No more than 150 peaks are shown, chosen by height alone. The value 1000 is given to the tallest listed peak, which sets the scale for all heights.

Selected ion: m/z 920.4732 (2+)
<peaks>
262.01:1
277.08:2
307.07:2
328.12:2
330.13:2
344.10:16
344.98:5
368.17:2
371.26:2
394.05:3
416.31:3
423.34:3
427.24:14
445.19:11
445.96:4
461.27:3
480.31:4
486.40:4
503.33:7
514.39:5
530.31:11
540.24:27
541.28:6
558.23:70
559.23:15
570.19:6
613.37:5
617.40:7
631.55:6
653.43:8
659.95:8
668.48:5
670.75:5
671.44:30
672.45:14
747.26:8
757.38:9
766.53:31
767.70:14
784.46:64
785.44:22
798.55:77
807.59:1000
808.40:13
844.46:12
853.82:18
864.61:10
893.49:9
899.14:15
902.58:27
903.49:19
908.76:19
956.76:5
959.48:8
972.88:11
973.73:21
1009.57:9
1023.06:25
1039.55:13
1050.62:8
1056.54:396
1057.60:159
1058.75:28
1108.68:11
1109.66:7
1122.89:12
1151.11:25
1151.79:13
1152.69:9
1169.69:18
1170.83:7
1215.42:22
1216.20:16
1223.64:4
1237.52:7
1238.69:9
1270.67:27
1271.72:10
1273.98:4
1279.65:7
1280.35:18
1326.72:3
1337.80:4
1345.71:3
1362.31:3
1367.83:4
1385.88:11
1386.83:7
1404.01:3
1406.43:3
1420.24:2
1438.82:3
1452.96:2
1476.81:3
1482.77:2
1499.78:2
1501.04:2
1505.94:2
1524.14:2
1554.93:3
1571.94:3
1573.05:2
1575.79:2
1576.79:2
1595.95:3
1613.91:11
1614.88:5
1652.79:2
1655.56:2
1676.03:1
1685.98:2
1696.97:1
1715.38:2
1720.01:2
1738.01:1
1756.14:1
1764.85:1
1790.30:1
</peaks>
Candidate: LIPMDTIPDNLNSFNK(+8.01) (confidence 90%)
Modifications: a heavy SILAC label on K16 | Chemical formula: C75[13C]6H130N18[15N]2O26S | Calculated mass: 1838.9328 Da | Mass error: -0.5 ppm | Intensity explained: 68% | Cleavages seen: 4 of 15 | Protein's organism: Staphylococcus aureus | Measured neutral mass: 1838.932 Da | Stretches of unproven order: P3-D5, P8-K16
Ion assignments:
| m/z | ion |
|---|---|
| 807.59 | y14++ |
| 1056.54 | y9 |
| 1057.60 | y9 13C |
| 798.55 | y14-H2O++ |
| 784.46 | b7 |
| 766.53 | b7-H2O |
| 671.44 | b6 |
| 1270.67 | y11 |
| 785.44 | b7 13C |
| 672.45 | b6 13C |
| 767.70 | b7-H2O 13C |
| 1271.72 | y11 13C |

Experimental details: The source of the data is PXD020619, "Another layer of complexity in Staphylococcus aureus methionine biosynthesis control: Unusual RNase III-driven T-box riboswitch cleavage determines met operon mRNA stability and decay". The origin of the sample is Staphylococcus aureus subsp. aureus str. Newman. Recorded for this sample: strain: Newman; material: cells; medium: chemically defined medium without methionine; treatment: methionine addition after methionine deprivation; dose: 10 mM methionine. Proteolysis: trypsin. MS2 resolution: low (0.5 m/z tolerance).